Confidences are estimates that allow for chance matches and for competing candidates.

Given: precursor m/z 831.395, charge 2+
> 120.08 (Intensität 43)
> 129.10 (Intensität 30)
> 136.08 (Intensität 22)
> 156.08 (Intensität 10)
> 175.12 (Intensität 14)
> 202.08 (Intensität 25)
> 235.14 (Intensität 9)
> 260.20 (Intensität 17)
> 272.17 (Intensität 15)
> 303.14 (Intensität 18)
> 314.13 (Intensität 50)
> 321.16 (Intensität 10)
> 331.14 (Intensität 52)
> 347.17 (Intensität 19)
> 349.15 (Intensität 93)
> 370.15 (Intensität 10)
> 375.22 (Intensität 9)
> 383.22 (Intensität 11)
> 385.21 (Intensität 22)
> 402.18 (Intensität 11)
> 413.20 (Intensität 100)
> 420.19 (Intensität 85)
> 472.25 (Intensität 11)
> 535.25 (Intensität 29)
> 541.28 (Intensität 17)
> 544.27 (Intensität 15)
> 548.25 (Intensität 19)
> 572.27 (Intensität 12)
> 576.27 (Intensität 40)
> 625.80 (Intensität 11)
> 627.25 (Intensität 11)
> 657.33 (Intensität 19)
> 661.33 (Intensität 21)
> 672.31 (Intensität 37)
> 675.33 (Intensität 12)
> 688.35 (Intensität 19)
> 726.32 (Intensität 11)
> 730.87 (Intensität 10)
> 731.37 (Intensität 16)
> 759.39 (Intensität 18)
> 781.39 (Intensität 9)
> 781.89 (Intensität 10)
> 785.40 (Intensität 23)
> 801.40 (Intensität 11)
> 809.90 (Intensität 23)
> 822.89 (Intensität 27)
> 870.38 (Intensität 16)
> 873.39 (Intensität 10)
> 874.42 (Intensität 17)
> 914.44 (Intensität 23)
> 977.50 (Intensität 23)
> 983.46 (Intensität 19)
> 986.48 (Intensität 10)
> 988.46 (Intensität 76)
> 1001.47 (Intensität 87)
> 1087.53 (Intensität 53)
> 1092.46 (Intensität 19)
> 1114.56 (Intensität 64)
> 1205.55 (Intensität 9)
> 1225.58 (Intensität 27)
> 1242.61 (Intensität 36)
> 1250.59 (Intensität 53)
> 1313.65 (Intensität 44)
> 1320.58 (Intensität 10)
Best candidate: [Carbamyl]-GTFAQLSELHC[Carbamidomethyl]DKL
Conf.: 0.90
Runners-up: none
PTMs: carbamylation on the N-terminus and carbamidomethylation on C11 | Chemical formula: C71H112N20O24S | Theoretical neutral mass: 1660.7879 Da | Order not fixed by the main ion series: K13-L14
Matched peaks:
> 120.08 (Intensität 43) immonium F
> 129.10 (Intensität 30) ?
> 136.08 (Intensität 22) ?
> 156.08 (Intensität 10) ?
> 175.12 (Intensität 14) ?
> 202.08 (Intensität 25) b2
> 235.14 (Intensität 9) ?
> 260.20 (Intensität 17) y2
> 272.17 (Intensität 15) ?
> 303.14 (Intensität 18) ?
> 314.13 (Intensität 50) ?
> 321.16 (Intensität 10) a3
> 331.14 (Intensität 52) b3-H2O
> 347.17 (Intensität 19) int(FAQ)
> 349.15 (Intensität 93) b3
> 370.15 (Intensität 10) ?
> 375.22 (Intensität 9) y3
> 383.22 (Intensität 11) ?
> 385.21 (Intensität 22) ?
> 402.18 (Intensität 11) b4-H2O
> 413.20 (Intensität 100) ?
> 420.19 (Intensität 85) b4
> 472.25 (Intensität 11) ?
> 535.25 (Intensität 29) y4
> 541.28 (Intensität 17) ?
> 544.27 (Intensität 15) ?
> 548.25 (Intensität 19) b5
> 572.27 (Intensität 12) ?
> 576.27 (Intensität 40) ?
> 625.80 (Intensität 11) ?
> 627.25 (Intensität 11) ?
> 657.33 (Intensität 19) y11²⁺
> 661.33 (Intensität 21) b6
> 672.31 (Intensität 37) y5
> 675.33 (Intensität 12) ?
> 688.35 (Intensität 19) ?
> 726.32 (Intensität 11) ?
> 730.87 (Intensität 10) y12²⁺
> 731.37 (Intensität 16) y12²⁺ M+1
> 759.39 (Intensität 18) ?
> 781.39 (Intensität 9) y13²⁺
> 781.89 (Intensität 10) y13²⁺ M+1
> 785.40 (Intensität 23) y6
> 801.40 (Intensität 11) ?
> 809.90 (Intensität 23) ?
> 822.89 (Intensität 27) precursor-NH3²⁺
> 870.38 (Intensität 16) ?
> 873.39 (Intensität 10) ?
> 874.42 (Intensität 17) ?
> 914.44 (Intensität 23) y7
> 977.50 (Intensität 23) ?
> 983.46 (Intensität 19) y8-H2O
> 986.48 (Intensität 10) ?
> 988.46 (Intensität 76) ?
> 1001.47 (Intensität 87) y8
> 1087.53 (Intensität 53) ?
> 1092.46 (Intensität 19) ?
> 1114.56 (Intensität 64) y9
> 1205.55 (Intensität 9) ?
> 1225.58 (Intensität 27) y10-NH3
> 1242.61 (Intensität 36) y10
> 1250.59 (Intensität 53) ?
> 1313.65 (Intensität 44) y11
> 1320.58 (Intensität 10) ?

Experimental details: Source species: Homo sapiens. Recorded for this sample: clinical group: histologically normal; time: fetal; material: liver; extract: basic reversed-phase peptide fractionation; method: basic reversed-phase fractionation, LTQ Orbitrap Elite; fraction: 10. These are HCD spectra.